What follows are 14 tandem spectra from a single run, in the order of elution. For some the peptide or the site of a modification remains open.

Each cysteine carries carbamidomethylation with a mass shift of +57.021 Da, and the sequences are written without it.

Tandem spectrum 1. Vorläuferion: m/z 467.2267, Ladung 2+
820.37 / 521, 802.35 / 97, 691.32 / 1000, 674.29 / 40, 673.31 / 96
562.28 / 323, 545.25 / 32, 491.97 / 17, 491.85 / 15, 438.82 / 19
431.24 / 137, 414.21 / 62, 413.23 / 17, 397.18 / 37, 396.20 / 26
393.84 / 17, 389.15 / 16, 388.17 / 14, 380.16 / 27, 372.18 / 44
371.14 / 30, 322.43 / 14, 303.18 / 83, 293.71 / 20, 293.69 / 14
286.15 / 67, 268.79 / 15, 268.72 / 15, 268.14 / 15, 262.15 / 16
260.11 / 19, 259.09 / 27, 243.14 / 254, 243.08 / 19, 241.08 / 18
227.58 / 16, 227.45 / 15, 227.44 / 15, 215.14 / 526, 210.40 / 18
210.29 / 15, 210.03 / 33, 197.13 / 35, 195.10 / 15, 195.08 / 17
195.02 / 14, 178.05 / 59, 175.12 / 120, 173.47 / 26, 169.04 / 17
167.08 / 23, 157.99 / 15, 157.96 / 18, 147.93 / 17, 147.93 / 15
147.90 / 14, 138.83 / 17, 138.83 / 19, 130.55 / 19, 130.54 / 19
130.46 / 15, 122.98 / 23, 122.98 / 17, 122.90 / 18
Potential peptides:
1) LEEMQQR (prob. 0.99)
Elemental formula: C37H64N12O14S
Matched peaks: 175.12 y1; 215.14 a2; 241.08 internal EE-H2O; 243.14 b2; 259.09 internal EE; 260.11 internal MQ; 286.15 y2-NH3; 303.18 y2; 371.14 internal EMQ-H2O; 372.18 b3; 388.17 internal MQQ; 389.15 internal EMQ; 413.23 y3-H2O; 414.21 y3-NH3; 431.24 y3; 545.25 y4-NH3; 562.28 y4; 673.31 y5-H2O; 674.29 y5-NH3; 691.32 y5; 802.35 y6-H2O; 820.37 y6

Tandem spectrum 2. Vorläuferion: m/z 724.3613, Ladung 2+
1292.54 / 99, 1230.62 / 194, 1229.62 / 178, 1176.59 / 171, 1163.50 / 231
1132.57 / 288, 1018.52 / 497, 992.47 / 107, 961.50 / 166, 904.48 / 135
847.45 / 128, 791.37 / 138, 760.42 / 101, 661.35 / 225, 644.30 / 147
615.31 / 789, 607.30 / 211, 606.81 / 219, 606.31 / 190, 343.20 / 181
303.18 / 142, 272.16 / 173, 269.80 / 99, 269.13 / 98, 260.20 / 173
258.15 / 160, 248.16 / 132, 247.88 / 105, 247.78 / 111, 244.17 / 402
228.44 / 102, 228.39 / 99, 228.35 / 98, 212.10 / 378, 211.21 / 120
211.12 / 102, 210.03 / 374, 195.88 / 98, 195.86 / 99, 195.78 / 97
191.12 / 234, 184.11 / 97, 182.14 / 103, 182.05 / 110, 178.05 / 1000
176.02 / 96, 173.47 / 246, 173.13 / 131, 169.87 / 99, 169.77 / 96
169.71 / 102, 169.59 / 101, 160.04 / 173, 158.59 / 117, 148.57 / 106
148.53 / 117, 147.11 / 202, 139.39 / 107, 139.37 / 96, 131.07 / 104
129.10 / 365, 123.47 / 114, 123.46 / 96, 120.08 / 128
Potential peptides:
1) AFPNGGGSVNSAEIK (prob. 0.99)
Elemental formula: C62H98N18O22
Matched peaks: 120.08 F immonium; 129.10 y1-H2O; 147.11 y1; 191.12 a2; 260.20 y2; 269.13 internal PNG; 606.31 y13-H2O 2+; 606.81 y13-H2O 2+ M+1; 615.31 y13 2+; 661.35 y6; 760.42 y7; 847.45 y8; 904.48 y9; 961.50 y10; 1018.52 y11; 1132.57 y12; 1229.62 y13; 1230.62 y13 M+1

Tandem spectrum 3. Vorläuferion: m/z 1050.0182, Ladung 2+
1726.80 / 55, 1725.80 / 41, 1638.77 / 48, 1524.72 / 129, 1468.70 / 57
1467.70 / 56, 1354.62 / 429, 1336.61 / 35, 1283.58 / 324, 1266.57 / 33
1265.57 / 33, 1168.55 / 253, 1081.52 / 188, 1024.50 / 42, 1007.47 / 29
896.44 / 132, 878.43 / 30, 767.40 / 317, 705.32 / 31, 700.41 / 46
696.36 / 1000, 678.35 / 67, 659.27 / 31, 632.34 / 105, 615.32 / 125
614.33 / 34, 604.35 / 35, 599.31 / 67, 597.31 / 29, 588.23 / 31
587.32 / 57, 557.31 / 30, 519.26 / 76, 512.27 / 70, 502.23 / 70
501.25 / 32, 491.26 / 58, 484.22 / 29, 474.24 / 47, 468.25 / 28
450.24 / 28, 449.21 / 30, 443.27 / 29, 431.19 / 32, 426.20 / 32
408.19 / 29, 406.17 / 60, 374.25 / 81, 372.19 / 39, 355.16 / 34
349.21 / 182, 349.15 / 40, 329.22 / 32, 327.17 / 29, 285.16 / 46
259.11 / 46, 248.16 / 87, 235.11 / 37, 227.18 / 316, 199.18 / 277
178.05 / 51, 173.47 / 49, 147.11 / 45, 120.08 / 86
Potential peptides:
1) IIFSNGLADSGQEAPSYTTK (prob. 0.99)
Elemental formula: C92H143N23O33
Matched peaks: 120.08 F immonium; 147.11 y1; 199.18 a2; 227.18 b2; 235.11 internal FS; 248.16 y2; 259.11 internal SNG; 285.16 internal NGL; 349.15 internal FSN; 349.21 y3; 372.19 internal SNGL; 374.25 b3; 406.17 internal FSNG; 426.20 internal QEAP; 443.27 b4-H2O; 449.21 internal PSYT; 512.27 y4; 557.31 b5-H2O; 599.31 y5; 604.35 a6; 614.33 b6-H2O; 615.32 b6-NH3; 632.34 b6; 678.35 y6-H2O; 696.36 y6; 767.40 y7; 878.43 y8-H2O; 896.44 y8; 1007.47 y9-NH3; 1024.50 y9; 1081.52 y10; 1168.55 y11; 1265.57 y12-H2O; 1266.57 y12-H2O M+1; 1283.58 y12; 1336.61 y13-H2O; 1354.62 y13; 1467.70 y14; 1468.70 y14 M+1; 1524.72 y15; 1638.77 y16; 1725.80 y17; 1726.80 y17 M+1

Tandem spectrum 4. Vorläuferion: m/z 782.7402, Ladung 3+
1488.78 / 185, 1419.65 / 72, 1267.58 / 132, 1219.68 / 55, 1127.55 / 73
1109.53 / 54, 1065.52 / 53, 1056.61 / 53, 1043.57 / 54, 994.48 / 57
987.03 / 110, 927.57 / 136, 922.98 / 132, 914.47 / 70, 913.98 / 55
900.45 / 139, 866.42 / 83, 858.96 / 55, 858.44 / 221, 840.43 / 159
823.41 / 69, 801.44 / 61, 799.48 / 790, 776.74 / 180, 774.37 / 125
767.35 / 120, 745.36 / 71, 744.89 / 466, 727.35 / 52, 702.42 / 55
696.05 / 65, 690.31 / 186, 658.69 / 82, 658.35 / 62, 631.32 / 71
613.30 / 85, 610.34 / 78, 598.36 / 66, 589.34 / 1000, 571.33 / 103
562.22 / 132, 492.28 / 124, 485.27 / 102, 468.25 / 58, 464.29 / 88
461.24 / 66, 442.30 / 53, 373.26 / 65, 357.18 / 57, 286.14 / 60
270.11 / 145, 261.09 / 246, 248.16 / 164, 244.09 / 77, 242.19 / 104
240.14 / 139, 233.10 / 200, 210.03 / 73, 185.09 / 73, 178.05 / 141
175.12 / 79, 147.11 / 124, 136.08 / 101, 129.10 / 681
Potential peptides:
1) EMLKENLPGDYEKPLPPFTK (prob. 0.99)
Elemental formula: C108H168N24O32S
Matched peaks: 129.10 y1-H2O; 136.08 Y immonium; 147.11 y1; 233.10 a2; 242.19 internal LK; 244.09 internal EN; 248.16 y2; 261.09 b2; 270.11 internal PGD; 357.18 internal ENL; 464.29 y8 2+; 485.27 internal LKEN; 492.28 y4; 562.22 internal PGDYE; 571.33 y5-H2O; 589.34 y5; 610.34 y10 2+; 613.30 b5-H2O; 631.32 b5; 658.35 y17 3+; 658.69 y17 3+ M+1; 690.31 internal PGDYEK; 696.05 y18 3+; 702.42 y6; 727.35 b6-H2O; 744.89 y13 2+; 745.36 b6; 774.37 b13 2+; 776.74 prec-H2O 3+; 799.48 y7; 801.44 y14 2+; 840.43 b7-H2O; 858.44 b7; 913.98 y16-H2O 2+; 914.47 y16-NH3 2+; 922.98 y16 2+; 927.57 y8; 987.03 y17 2+; 1043.57 y18 2+; 1056.61 y9; 1109.53 b10-H2O; 1127.55 b10; 1219.68 y10; 1419.65 b12; 1488.78 y13

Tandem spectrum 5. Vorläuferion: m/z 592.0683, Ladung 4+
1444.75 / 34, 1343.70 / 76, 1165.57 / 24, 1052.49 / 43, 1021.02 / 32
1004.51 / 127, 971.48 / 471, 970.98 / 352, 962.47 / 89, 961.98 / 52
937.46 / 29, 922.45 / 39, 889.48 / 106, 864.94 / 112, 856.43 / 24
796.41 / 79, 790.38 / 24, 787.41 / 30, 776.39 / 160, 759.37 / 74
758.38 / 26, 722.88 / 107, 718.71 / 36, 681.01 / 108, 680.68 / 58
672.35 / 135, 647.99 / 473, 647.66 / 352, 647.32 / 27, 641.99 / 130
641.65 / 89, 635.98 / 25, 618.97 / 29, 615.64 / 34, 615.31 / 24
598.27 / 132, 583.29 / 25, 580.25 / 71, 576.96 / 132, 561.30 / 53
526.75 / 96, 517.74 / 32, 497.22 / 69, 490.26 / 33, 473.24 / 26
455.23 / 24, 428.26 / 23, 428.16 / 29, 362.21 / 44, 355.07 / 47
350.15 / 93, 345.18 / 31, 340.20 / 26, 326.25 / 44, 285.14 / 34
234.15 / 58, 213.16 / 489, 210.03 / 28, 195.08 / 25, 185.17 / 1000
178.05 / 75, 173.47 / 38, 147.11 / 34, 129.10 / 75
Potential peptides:
1) IVLVPDHFTPNKDIQSAQQSK (prob. 0.99)
Elemental formula: C105H169N29O33
Matched peaks: 129.10 y1-H2O; 147.11 y1; 185.17 a2; 213.16 b2; 234.15 y2; 285.14 internal HF; 326.25 b3; 340.20 internal PNK; 345.18 y3-NH3; 350.15 internal PDH; 362.21 y3; 455.23 internal PNKD; 473.24 y4-NH3; 490.26 y4; 497.22 internal PDHF; 561.30 y5; 576.96 y15 3+; 598.27 internal PDHFT; 615.31 y16 3+; 615.64 y16 3+ M+1; 647.66 y17 3+; 647.99 y17 3+ M+1; 672.35 y12 2+; 680.68 y18 3+; 681.01 y18 3+ M+1; 722.88 y13 2+; 758.38 y7-H2O; 759.37 y7-NH3; 776.39 y7; 787.41 y14-H2O 2+; 796.41 y14 2+; 856.43 y15-NH3 2+; 864.94 y15 2+; 889.48 y8; 922.45 y16 2+; 961.98 y17-H2O 2+; 962.47 y17-NH3 2+; 970.98 y17 2+; 971.48 y17 2+ M+1; 1004.51 y9; 1343.70 y12; 1444.75 y13

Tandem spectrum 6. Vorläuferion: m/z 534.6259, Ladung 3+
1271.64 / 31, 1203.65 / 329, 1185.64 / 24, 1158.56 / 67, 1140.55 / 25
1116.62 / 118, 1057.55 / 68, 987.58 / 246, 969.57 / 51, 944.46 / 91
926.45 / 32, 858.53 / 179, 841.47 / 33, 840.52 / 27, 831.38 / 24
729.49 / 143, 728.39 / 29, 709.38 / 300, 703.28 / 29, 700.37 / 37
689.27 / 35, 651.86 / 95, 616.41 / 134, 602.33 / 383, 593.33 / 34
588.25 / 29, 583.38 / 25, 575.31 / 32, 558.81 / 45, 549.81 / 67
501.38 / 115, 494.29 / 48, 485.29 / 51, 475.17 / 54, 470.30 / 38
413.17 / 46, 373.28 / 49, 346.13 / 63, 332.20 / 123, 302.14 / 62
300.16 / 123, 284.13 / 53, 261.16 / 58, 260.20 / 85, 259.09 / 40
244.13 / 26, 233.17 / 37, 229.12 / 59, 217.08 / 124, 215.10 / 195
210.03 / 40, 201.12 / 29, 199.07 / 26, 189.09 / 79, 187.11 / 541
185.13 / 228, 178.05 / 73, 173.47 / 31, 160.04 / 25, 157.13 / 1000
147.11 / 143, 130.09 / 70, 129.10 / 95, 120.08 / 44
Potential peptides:
1) AIDVSEEEIDKLLK (prob. 0.99)
Elemental formula: C70H120N16O26
Matched peaks: 129.10 y1-H2O; 130.09 y1-NH3; 147.11 y1; 157.13 a2; 185.13 b2; 187.11 internal VS; 189.09 internal SE-CO; 199.07 internal SE-H2O; 201.12 internal ID-CO; 215.10 internal DV; 217.08 internal SE; 229.12 internal ID; 244.13 internal DK; 259.09 internal EE; 260.20 y2; 284.13 internal DVS-H2O; 300.16 b3; 302.14 internal DVS; 346.13 internal SEE; 373.28 y3; 470.30 internal IDKL; 475.17 internal SEEE; 485.29 y8-H2O 2+; 494.29 y8 2+; 501.38 y4; 549.81 y9-H2O 2+; 558.81 y9 2+; 593.33 y10-H2O 2+; 602.33 y10 2+; 616.41 y5; 651.86 y11 2+; 700.37 y12-H2O 2+; 709.38 y12 2+; 728.39 b13 2+; 729.49 y6; 840.52 y7-H2O; 858.53 y7; 969.57 y8-H2O; 987.58 y8; 1116.62 y9; 1185.64 y10-H2O; 1203.65 y10

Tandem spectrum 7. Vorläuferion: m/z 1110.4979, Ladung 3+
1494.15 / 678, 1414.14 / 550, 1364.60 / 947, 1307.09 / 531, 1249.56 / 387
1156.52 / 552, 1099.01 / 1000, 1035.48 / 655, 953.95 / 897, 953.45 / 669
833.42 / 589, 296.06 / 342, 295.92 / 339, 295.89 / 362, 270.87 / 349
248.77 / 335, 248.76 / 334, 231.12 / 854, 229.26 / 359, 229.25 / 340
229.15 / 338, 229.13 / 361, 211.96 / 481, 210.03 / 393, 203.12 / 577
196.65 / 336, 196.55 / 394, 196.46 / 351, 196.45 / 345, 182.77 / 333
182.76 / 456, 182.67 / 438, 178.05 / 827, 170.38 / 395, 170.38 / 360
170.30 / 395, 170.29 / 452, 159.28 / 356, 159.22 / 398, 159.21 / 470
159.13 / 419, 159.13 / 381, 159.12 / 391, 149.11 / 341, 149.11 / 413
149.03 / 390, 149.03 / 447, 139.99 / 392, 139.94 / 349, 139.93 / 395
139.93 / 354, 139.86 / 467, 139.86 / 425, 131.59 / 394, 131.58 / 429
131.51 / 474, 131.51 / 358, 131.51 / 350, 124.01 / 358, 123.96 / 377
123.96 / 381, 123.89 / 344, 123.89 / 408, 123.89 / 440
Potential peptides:
1) VMICVDNWDGAYPRPIYGNCDGEIGGTSGR (prob. 0.60)
Matched peaks: 203.12 a2; 231.12 b2; 833.42 y9; 953.45 y18 2+; 953.95 y18 2+ M+1; 1099.01 y21 2+; 1156.52 y22 2+; 1249.56 y23 2+

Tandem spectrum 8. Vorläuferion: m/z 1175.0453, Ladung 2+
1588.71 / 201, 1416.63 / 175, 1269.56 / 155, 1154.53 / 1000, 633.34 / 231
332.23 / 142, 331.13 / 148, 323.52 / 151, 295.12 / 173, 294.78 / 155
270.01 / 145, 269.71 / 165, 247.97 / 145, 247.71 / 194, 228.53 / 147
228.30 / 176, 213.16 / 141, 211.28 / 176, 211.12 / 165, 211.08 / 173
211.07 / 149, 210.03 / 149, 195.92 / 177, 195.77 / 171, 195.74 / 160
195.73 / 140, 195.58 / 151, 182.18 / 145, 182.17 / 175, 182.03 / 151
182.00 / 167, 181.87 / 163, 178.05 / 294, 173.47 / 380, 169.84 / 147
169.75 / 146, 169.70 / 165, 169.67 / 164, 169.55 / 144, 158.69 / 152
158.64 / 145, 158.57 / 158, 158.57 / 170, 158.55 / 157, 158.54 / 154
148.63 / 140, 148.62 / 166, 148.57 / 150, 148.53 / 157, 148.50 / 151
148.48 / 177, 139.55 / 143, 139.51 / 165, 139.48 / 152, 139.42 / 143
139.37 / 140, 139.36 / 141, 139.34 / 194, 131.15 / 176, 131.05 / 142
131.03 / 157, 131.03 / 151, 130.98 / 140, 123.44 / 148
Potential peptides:
1) VLTNDFATAFDPCTYWDGKK (prob. 0.90)
Elemental formula: C107H153N25O33S
Matched peaks: 213.16 b2; 332.23 y3; 633.34 y5; 1154.53 y9; 1269.56 y10; 1416.63 y11; 1588.71 y13

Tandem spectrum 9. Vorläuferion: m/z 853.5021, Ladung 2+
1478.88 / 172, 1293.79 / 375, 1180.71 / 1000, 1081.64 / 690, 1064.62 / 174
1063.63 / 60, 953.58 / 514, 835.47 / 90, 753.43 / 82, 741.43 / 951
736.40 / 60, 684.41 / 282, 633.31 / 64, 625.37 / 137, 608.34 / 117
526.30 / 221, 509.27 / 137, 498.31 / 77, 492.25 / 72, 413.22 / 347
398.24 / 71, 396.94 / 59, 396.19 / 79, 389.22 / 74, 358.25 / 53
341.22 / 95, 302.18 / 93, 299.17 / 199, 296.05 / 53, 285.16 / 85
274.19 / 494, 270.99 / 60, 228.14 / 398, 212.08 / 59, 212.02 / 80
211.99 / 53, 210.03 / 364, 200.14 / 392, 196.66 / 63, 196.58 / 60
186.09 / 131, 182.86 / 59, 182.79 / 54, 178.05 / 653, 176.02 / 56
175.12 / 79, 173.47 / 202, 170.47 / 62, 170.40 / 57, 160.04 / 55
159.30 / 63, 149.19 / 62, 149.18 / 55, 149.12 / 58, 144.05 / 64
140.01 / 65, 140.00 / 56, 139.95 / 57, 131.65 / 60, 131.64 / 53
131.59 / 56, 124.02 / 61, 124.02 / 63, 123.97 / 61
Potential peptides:
1) NIGQIVQVIGPVVDVR (prob. 0.99)
Elemental formula: C76H132N22O22
Matched peaks: 175.12 y1; 186.09 internal GQ; 200.14 a2; 228.14 b2; 274.19 y2; 285.16 b3; 299.17 internal IGQ; 341.22 internal QIV; 389.22 y3; 396.19 b4-NH3; 398.24 internal GQIV; 413.22 b4; 498.31 a5; 509.27 b5-NH3; 526.30 b5; 608.34 b6-NH3; 625.37 b6; 684.41 y6; 736.40 b7-NH3; 741.43 y7; 753.43 b7; 835.47 b8-NH3; 953.58 y9; 1063.63 y10-H2O; 1064.62 y10-NH3; 1081.64 y10; 1180.71 y11; 1293.79 y12; 1478.88 y14

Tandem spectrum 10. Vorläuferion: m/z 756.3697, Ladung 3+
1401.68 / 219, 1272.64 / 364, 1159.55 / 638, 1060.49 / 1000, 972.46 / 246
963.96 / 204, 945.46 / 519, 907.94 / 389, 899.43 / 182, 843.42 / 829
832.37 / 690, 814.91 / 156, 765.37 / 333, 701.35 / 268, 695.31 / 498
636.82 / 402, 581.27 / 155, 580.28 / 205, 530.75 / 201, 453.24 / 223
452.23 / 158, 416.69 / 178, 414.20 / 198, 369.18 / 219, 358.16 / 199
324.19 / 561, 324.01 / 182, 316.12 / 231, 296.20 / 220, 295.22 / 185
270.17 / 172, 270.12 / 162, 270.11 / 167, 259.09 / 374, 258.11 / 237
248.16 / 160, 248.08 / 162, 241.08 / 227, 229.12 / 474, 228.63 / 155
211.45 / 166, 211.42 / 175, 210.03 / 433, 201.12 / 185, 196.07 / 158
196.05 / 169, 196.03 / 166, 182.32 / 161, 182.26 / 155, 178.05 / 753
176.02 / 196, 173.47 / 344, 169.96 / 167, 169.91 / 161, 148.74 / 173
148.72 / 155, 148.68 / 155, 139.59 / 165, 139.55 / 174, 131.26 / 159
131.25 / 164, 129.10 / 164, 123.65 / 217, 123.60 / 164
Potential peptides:
1) (-17.03)-QIVEEGVQELVDLHNEYNR (prob. 0.99)
Elemental formula: C98H151N27O35
Matched peaks: 201.12 internal VE-CO; 229.12 internal VE; 241.08 internal EE-H2O; 258.11 internal QE; 259.09 internal EE; 296.20 a3; 316.12 internal EEG; 324.19 b3; 358.16 internal VEE; 414.20 internal EGVQ; 416.69 y6 2+; 452.23 y3; 453.24 b4; 530.75 y8 2+; 580.28 y9 2+; 581.27 y4; 636.82 y10 2+; 695.31 y5; 701.35 y11 2+; 765.37 y12 2+; 814.91 y13 2+; 832.37 y6; 843.42 y14 2+; 899.43 b16-H2O 2+; 907.94 y15 2+; 945.46 y7; 963.96 y16-NH3 2+; 972.46 y16 2+; 1060.49 y8; 1159.55 y9; 1272.64 y10; 1401.68 y11

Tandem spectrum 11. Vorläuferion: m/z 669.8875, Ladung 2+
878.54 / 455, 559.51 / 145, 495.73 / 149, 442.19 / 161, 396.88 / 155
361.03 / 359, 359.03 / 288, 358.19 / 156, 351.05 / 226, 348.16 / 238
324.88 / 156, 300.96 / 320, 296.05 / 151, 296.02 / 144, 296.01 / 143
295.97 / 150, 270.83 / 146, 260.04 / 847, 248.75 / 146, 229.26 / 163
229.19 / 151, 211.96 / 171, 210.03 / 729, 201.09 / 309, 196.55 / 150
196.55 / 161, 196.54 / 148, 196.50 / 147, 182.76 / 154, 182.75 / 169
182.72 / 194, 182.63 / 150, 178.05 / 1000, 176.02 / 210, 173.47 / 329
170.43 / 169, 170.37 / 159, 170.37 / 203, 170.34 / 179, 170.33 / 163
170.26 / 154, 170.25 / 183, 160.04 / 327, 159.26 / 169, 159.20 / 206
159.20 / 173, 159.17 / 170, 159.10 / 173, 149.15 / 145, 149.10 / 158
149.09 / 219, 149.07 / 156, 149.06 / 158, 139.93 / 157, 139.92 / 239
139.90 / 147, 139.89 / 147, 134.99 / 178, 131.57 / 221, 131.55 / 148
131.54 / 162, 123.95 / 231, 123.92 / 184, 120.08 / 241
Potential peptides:
1) AEFIGLFTSILK (prob. 0.90)
Elemental formula: C65H103N13O17
Matched peaks: 120.08 F immonium; 201.09 b2; 348.16 b3; 878.54 y8

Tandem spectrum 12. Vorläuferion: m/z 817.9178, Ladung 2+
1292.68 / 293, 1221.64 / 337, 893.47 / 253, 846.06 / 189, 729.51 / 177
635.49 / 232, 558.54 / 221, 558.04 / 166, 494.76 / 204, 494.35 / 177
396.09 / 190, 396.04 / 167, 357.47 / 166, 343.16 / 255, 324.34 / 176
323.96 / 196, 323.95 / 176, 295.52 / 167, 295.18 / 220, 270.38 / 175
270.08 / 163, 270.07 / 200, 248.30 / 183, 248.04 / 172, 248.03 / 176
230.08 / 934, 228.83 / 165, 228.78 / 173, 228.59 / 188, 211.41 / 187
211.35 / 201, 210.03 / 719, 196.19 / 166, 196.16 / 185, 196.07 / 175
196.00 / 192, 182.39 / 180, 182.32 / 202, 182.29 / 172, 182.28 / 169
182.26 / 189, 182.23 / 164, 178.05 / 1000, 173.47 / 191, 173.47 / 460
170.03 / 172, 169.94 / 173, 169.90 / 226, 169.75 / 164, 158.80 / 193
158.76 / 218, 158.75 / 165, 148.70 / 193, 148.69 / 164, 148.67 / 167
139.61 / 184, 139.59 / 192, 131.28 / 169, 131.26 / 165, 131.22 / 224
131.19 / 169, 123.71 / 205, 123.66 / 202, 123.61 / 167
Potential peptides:
1) DNIANTLFEELVEK (prob. 0.90)
Elemental formula: C72H115N17O26
Matched peaks: 230.08 b2; 343.16 b3; 893.47 y7; 1221.64 y10; 1292.68 y11

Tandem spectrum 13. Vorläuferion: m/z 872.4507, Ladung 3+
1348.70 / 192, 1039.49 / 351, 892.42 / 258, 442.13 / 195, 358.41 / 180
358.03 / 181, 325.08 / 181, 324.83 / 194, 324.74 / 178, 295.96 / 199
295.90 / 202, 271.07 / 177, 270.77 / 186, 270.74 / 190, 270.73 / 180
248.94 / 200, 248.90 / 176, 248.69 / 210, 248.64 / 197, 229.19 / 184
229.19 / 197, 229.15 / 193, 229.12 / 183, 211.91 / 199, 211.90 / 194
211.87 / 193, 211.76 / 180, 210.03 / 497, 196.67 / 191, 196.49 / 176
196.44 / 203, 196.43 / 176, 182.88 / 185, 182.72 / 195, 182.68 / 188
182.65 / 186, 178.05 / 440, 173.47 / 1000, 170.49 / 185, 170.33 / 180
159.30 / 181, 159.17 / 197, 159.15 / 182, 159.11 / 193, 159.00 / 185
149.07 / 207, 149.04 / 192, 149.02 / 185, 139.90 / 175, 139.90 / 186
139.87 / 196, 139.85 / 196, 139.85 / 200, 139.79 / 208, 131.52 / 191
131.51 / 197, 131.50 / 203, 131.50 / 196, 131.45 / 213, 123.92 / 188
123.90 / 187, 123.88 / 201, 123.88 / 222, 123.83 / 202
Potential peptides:
1) ALDVNEPLQSISPVIFTEDMLQR (prob. 0.60)
Matched peaks: 892.42 y7; 1039.49 y8; 1348.70 y11

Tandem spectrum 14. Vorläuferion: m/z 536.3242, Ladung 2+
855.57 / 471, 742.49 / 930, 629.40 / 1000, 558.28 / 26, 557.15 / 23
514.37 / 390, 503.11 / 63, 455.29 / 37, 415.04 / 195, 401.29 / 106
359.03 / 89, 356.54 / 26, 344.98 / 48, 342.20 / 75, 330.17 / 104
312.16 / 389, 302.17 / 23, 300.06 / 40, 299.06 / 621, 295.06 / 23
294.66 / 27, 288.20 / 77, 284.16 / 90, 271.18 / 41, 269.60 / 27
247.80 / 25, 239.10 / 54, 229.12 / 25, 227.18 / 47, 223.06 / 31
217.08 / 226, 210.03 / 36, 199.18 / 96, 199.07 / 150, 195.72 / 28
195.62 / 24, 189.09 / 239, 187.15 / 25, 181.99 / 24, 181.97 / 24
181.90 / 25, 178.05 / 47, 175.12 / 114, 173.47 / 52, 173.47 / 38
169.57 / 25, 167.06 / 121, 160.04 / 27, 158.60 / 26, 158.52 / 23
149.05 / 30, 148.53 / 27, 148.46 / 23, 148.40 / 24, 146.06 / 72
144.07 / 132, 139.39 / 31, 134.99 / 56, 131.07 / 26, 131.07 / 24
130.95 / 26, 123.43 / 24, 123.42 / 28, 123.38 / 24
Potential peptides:
1) DTLLDLILR (prob. 0.99)
Elemental formula: C48H86N12O15
Matched peaks: 175.12 y1; 189.09 a2; 199.07 b2-H2O; 199.18 internal LL-CO; 217.08 b2; 227.18 internal LL; 229.12 internal LD; 271.18 y2-NH3; 288.20 y2; 302.17 a3; 312.16 b3-H2O; 330.17 b3; 342.20 internal LLD; 401.29 y3; 455.29 internal LLDL; 514.37 y4; 558.28 b5; 629.40 y5; 742.49 y6; 855.57 y7

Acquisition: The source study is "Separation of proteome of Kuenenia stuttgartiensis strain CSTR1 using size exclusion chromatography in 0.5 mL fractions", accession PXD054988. Sample from Candidatus Kuenenia stuttgartensis. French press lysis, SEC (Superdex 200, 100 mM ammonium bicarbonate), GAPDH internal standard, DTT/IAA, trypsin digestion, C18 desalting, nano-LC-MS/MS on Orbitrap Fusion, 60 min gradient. Proteins were cut into peptides with trypsin. MS2 spectra: HCD, acquired on Orbitrap Fusion.